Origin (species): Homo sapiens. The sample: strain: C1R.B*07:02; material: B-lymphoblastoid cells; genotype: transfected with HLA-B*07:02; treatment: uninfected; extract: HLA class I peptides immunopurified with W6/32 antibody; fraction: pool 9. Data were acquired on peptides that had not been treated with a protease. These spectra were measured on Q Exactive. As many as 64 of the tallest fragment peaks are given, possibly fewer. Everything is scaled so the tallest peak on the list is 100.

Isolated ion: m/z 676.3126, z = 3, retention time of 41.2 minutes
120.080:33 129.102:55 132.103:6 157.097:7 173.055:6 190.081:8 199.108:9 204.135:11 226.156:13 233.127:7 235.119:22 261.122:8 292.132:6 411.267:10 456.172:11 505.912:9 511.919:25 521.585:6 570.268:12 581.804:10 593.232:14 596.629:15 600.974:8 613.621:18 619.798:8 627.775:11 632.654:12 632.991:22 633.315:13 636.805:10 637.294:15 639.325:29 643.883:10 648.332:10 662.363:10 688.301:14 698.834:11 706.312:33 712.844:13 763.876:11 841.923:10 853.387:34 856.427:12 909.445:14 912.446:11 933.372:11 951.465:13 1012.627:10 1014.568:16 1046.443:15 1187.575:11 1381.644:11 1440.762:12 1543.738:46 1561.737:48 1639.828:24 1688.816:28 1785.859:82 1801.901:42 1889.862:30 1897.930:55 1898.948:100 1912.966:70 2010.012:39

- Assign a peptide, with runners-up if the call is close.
  HPEDNIFKLENSHFENG
ID confidence: near certain

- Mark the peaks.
  120.080: immonium F, 173.055: y2-NH3, 190.081: y2, 235.119: b2, 456.172: int(PEDN), 593.232: b5, 688.301: b6-H2O, 706.312: b6, 712.844: b12 2+, 853.387: b7, 933.372: y8, 1046.443: y9, 1543.738: b13-H2O, 1561.737: b13, 1889.862: y16

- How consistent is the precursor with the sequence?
  Since the calculated m/z is 676.3133, the error works out to -1.0 ppm.